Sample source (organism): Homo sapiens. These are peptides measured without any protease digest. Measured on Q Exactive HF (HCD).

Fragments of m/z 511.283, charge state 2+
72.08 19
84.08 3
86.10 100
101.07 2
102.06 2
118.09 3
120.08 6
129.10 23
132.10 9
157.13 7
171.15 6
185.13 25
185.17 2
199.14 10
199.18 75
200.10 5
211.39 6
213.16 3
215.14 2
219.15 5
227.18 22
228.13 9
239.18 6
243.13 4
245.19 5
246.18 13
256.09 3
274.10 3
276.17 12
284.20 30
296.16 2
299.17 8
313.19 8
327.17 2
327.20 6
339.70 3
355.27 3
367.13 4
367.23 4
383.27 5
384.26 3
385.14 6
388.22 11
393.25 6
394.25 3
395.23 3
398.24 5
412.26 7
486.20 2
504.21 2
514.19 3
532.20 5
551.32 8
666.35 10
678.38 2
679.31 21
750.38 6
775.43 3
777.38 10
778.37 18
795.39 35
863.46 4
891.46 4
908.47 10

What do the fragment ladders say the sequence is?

The 2+ precursor ion, m/z 511.283, has neutral mass 1020.551 Da.

Reading from the C-terminal end, the y series starts at water plus a proton (19.018):
y1 118.09: +99.07 = V
y2 246.18: +128.09 = K
y3 393.25: +147.07 = F
y5 551.32: +158.07 = tentatively A + S, or G + T, order unknown
y6 666.35: +115.03 = D
y7 795.39: +129.04 = E
y8 908.47: +113.08 = L/I
Gap between the last y ion and the whole peptide (MH+): 113.09 = L/I

Reading, N- to C-terminus: LLED[gap 158.07]FKV (unresolved stretches are given as masses). Any L could be I.

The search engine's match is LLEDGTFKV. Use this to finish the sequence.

Gap 158.07 -> GT (158.069)
Peptide mass: 1020.549 Da (calculated).

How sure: high, 99%
Labelled peaks: 72.08 -> imm(V); 84.08 -> imm(K-NH3); 86.10 -> imm(L/I); 102.06 -> imm(E); 118.09 -> y1; 120.08 -> imm(F); 199.18 -> a2; 215.14 -> internal LE-CO; 227.18 -> b2; 243.13 -> internal LE; 246.18 -> y2; 256.09 -> internal DGT-H2O; 274.10 -> internal DGT; 276.17 -> internal FK; 393.25 -> y3; 551.32 -> y5; 666.35 -> y6; 777.38 -> y7-H2O; 795.39 -> y7; 908.47 -> y8